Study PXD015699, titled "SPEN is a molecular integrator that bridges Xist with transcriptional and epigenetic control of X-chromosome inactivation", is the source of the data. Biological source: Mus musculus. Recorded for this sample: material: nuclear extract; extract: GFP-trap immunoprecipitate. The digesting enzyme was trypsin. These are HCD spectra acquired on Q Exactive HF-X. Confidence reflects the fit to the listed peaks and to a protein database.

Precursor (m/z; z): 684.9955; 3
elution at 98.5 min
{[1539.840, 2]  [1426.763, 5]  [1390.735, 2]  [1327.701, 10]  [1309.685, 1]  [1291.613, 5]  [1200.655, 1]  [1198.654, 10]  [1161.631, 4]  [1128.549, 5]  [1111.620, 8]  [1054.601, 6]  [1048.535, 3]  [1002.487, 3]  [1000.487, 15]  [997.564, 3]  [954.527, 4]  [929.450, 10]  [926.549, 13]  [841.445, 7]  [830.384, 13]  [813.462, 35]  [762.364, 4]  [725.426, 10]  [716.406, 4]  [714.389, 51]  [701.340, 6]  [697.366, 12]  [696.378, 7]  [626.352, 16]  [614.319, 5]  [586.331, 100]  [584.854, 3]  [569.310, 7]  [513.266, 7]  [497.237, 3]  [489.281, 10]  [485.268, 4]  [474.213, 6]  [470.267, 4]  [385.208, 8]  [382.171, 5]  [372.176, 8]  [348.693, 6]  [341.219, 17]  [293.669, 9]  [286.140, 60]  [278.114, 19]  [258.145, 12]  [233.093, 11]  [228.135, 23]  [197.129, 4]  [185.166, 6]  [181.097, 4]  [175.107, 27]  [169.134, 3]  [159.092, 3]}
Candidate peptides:
1) YNLEELYQAVENLCSHK - 90%
Modified residues: none
Elemental formula: C90H137N23O30S
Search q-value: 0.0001
Neutral mass: 2051.965 Da
Assigned peaks:
{[1539.840, 2] [?]  [1426.763, 5] [?]  [1390.735, 2] [?]  [1327.701, 10] [?]  [1309.685, 1] [?]  [1291.613, 5] [y11]  [1200.655, 1] [?]  [1198.654, 10] [?]  [1161.631, 4] [?]  [1128.549, 5] [y10]  [1111.620, 8] [?]  [1054.601, 6] [?]  [1048.535, 3] [?]  [1002.487, 3] [?]  [1000.487, 15] [y9]  [997.564, 3] [?]  [954.527, 4] [?]  [929.450, 10] [y8]  [926.549, 13] [?]  [841.445, 7] [?]  [830.384, 13] [y7]  [813.462, 35] [?]  [762.364, 4] [b6]  [725.426, 10] [?]  [716.406, 4] [?]  [714.389, 51] [?]  [701.340, 6] [y6]  [697.366, 12] [?]  [696.378, 7] [?]  [626.352, 16] [?]  [614.319, 5] [?]  [586.331, 100] [?]  [584.854, 3] [?]  [569.310, 7] [?]  [513.266, 7] [?]  [497.237, 3] [?]  [489.281, 10] [?]  [485.268, 4] [?]  [474.213, 6] [y4]  [470.267, 4] [?]  [385.208, 8] [?]  [382.171, 5] [?]  [372.176, 8] [?]  [348.693, 6] [?]  [341.219, 17] [?]  [293.669, 9] [?]  [286.140, 60] [?]  [278.114, 19] [b2]  [258.145, 12] [?]  [233.093, 11] [?]  [228.135, 23] [?]  [197.129, 4] [?]  [185.166, 6] [?]  [181.097, 4] [?]  [175.107, 27] [?]  [169.134, 3] [?]  [159.092, 3] [?]}